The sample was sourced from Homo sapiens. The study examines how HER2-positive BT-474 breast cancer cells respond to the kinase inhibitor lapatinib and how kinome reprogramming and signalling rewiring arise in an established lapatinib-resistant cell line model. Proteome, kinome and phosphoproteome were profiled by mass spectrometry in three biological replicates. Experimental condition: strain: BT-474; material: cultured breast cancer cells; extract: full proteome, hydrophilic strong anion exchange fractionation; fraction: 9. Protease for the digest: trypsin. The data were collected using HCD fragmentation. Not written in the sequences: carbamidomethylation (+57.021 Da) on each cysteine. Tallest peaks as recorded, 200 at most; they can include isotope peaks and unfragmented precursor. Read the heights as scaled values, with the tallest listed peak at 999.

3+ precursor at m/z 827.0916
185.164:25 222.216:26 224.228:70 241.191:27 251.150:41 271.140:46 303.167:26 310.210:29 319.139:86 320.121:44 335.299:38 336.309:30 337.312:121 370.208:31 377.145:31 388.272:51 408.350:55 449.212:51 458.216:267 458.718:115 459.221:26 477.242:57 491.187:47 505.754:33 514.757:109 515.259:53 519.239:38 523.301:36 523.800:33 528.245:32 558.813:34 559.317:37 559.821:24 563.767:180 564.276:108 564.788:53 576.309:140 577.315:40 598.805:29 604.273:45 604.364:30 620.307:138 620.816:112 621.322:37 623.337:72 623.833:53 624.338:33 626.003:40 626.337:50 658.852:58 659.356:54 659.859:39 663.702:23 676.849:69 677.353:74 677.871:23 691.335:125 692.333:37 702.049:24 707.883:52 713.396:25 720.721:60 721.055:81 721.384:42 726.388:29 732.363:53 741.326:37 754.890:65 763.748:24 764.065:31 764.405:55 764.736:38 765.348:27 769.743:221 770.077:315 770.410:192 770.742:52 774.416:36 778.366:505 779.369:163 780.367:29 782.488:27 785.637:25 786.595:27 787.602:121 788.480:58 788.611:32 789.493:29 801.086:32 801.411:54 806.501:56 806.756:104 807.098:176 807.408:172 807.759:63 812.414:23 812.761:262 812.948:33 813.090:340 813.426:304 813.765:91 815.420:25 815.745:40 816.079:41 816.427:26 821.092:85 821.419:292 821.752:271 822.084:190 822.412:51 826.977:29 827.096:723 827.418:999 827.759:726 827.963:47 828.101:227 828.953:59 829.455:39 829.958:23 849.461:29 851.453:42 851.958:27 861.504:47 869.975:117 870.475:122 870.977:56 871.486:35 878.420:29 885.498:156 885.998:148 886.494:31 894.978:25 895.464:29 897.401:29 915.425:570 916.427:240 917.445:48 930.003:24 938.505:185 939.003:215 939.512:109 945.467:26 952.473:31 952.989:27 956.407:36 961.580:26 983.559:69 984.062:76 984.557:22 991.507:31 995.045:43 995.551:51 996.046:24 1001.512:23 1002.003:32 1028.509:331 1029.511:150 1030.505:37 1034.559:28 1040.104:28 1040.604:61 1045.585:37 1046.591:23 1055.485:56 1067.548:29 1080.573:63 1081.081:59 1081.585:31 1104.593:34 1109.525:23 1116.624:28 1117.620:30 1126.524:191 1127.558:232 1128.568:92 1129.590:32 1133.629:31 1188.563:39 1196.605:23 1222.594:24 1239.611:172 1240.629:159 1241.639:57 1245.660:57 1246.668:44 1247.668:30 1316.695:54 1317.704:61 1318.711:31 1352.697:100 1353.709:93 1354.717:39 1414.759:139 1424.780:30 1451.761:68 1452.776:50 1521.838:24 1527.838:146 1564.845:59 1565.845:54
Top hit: (carb)-EFGNLHNTVALLVLHSDVSSQR (confidence 99%)
Chemical formula: C107H171N33O35
Calculated mass: 2478.2615 Da
Mass error: -3.5 ppm
Intensity explained: 50%
Bonds covered: 17 of 21
From protein: Ubiquitin carboxyl-terminal hydrolase 24 (USP24, Q9UPU5)
Location: 2336-2357
Marked peaks:
ion	m/z
int. LH	251.15
int. FGN	319.14
b2	320.12
b3	377.15
y8-18(2+)	449.21
y8(2+)	458.22
y8(2+)+i	458.72
y8(2+)+2i	459.22
y4	477.24
b4	491.19
y9-18(2+)	505.75
y9(2+)	514.76
y9(2+)+i	515.26
b9-18(2+)	519.24
b9(2+)	528.25
b10(2+)	563.77
y5	576.31
y5+i	577.32
b5	604.27
b11(2+)	620.31
b12(2+)	676.85
b12(2+)+i	677.35
y6	691.34
y6+i	692.33
y20(3+)	720.72
y20(3+)+i	721.06
y20(3+)+2i	721.38
b13(2+)	726.39
b6	741.33
y21(3+)	769.74
y21(3+)+i	770.08
y21(3+)+2i	770.41
y21(3+)+3i	770.74
b14-17(2+)	774.42
y7	778.37
y7+i	779.37
y7+2i	780.37
y15(2+)	812.95
p-18(3+)	821.09
p-17(3+)	821.42
p-17(3+)+i	821.75
p-17(3+)+2i	822.08
p-17(3+)+3i	822.41
p(3+)	827.10
b15(2+)	851.45
b15(2+)+i	851.96
y16(2+)	869.98
y16(2+)+i	870.48
y16(2+)+2i	870.98
y16(2+)+3i	871.49
b16(2+)	894.98
y8	915.43
y8+i	916.43
y17(2+)	938.51
y17(2+)+i	939.00
y17(2+)+2i	939.51
b17(2+)	952.47
y18(2+)	995.05
y18(2+)+i	995.55
y18(2+)+2i	996.05
y9	1028.51
y9+i	1029.51
y9+2i	1030.51
b9	1055.49
y20(2+)	1080.57
y20(2+)+i	1081.08
y20(2+)+2i	1081.59
b10	1126.52
b11-17	1222.59
b11	1239.61
b12	1352.70
b12+i	1353.71
b12+2i	1354.72
y13	1424.78
b13	1451.76
b13+i	1452.78
b14	1564.85
b14+i	1565.85